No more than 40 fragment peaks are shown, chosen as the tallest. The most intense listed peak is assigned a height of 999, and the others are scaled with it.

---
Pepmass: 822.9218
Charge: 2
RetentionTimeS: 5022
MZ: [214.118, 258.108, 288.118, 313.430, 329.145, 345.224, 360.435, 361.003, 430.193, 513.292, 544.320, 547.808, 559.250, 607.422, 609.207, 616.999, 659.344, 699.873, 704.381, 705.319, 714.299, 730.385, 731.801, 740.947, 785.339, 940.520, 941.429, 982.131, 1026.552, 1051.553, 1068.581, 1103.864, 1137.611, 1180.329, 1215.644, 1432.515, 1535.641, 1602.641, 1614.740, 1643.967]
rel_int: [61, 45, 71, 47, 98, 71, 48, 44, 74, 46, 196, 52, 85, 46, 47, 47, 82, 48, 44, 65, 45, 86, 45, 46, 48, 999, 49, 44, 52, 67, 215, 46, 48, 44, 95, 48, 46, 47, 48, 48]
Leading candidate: AAADTFQPLADAQGIR
Conf.: 99%
Close rivals: none close
Modifications: none
Calculated monoisotopic mass: 1643.8267 Da
Matched intensity: 68%
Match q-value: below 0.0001
Protein: Uncharacterized protein (CHLRE_02g118650v5, A0A2K3E3H8)
Organism: Chlamydomonas reinhardtii
Precursor neutral mass: 1643.829 Da
Matched peaks:
- 214.118: b3
- 258.108: internal AAD
- 288.118: internal ADT
- 329.145: b4
- 345.224: y3
- 430.193: b5
- 544.320: y5
- 559.250: b6-H2O
- 659.344: y6
- 705.319: b7
- 730.385: y7
- 785.339: b8-NH3
- 940.520: y9
- 1051.553: y10-NH3
- 1068.581: y10
- 1215.644: y11

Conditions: The sample was prepared from Chlamydomonas reinhardtii. Sample details: material: soluble secretome of mating gametes; extract: SDS-PAGE gel slice, tryptic digest. Digest: trypsin. Analysis was carried out on Orbitrap Fusion.